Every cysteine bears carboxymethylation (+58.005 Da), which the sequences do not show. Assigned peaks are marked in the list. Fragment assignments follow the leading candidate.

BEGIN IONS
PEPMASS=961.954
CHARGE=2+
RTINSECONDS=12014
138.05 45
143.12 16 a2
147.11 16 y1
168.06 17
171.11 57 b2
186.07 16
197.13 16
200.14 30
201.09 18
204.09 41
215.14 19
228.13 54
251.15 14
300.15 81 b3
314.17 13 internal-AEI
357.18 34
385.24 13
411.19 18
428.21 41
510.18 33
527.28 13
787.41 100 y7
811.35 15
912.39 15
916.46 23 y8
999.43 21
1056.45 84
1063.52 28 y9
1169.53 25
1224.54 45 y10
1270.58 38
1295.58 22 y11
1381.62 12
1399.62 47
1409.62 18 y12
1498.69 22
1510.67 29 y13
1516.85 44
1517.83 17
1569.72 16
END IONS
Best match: VAEITNACFEPANQMVK
Assignment confidence: 0.99
Runners-up: -
Monoisotopic mass: 1921.8914 Da; Intensity explained: 37%; Backbone bonds with an ion: 10 of 16; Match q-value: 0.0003; Measured neutral mass: 1921.893 Da; Peptide ends: one end was not made by the enzyme; Stretches of unproven order: V1-A2, P11-V16

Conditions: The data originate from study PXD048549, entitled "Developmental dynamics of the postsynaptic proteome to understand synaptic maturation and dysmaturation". The study's record names Callithrix jacchus and Mus musculus. Conditions of this sample: health: normal; time: adult; extract: postsynaptic density fraction. Protein digestion was performed with trypsin. Which instrument and fragmentation? Q Exactive HF-X and HCD.